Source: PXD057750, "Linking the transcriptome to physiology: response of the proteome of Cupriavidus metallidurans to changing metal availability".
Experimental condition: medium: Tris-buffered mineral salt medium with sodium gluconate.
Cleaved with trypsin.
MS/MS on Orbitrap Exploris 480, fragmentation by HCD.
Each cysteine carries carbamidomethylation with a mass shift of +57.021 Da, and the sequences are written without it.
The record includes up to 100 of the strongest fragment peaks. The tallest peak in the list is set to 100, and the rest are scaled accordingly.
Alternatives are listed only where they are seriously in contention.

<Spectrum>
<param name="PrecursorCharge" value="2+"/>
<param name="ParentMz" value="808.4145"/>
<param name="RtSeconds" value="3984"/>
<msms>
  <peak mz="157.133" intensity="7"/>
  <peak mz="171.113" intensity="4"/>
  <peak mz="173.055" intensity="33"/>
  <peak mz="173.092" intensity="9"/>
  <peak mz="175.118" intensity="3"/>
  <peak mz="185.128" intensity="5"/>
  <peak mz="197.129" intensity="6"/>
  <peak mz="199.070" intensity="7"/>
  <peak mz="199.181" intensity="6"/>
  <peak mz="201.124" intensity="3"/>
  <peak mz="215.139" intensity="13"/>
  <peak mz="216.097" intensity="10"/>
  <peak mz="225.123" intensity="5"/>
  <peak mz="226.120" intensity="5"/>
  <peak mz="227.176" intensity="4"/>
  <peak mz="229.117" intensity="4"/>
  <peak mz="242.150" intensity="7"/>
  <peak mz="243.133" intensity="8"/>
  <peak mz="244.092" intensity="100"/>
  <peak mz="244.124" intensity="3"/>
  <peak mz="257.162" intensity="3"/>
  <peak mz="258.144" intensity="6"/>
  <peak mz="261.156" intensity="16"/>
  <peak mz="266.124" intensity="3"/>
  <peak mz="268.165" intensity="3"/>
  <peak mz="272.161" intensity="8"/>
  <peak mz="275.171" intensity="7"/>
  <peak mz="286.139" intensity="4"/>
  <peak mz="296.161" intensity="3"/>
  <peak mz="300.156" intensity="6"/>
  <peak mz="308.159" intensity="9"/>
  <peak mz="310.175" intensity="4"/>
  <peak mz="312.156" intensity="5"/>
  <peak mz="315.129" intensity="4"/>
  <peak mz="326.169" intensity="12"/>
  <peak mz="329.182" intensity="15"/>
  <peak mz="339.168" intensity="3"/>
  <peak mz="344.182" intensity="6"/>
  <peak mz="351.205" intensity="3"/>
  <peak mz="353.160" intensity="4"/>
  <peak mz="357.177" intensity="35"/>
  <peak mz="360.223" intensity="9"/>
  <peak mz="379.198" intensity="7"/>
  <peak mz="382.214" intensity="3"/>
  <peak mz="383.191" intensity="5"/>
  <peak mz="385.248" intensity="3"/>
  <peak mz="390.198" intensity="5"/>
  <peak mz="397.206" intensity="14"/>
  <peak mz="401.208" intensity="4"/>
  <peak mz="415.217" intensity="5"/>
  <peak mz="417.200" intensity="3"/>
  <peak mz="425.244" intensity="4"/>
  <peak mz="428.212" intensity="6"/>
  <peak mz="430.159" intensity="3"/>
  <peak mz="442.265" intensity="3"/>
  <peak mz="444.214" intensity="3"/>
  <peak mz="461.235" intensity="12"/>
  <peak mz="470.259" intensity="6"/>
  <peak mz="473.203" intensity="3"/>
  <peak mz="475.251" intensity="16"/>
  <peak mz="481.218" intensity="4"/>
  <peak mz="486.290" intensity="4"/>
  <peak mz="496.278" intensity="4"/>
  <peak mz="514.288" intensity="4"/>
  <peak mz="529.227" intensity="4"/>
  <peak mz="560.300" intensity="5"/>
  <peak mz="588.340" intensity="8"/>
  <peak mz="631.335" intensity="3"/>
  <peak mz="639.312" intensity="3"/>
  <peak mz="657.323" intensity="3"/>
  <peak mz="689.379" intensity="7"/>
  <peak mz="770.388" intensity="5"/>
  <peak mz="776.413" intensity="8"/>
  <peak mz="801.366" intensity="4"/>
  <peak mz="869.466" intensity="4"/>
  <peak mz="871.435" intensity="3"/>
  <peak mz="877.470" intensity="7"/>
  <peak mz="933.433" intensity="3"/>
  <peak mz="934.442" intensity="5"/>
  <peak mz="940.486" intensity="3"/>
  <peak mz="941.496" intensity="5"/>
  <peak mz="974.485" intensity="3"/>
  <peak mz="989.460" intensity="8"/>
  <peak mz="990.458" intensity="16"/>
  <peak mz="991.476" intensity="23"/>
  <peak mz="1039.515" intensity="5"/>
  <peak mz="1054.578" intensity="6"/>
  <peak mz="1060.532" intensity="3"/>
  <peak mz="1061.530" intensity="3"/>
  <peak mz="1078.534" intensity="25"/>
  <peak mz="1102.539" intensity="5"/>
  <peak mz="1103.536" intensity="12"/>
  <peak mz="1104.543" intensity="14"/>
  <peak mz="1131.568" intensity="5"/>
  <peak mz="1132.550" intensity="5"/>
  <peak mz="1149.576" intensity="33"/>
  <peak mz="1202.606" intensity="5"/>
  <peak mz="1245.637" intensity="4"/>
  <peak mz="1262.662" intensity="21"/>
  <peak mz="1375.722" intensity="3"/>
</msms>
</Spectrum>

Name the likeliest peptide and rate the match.
ELTAVIGGDEAVADQK [99%]

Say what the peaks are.
397.206 b4-18
215.139 a2
326.169 b3-18
461.235 y4
989.460 y10
243.133 b2
275.171 y2
258.144 y2-17
344.182 b3
390.198 y3
225.123 b2-18
560.300 y5
415.217 b4
1102.539 y11
514.288 b5
486.290 a5
496.278 b5-18
257.162 y2-18
631.335 y6
444.214 y4-17

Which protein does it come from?
Signal recognition particle protein (ffh, Q1LIR0), residues 81 to 96.

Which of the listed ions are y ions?
y2, y3, y4, y5, y6, y10 and y11.

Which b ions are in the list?
b2, b3, b4 and b5.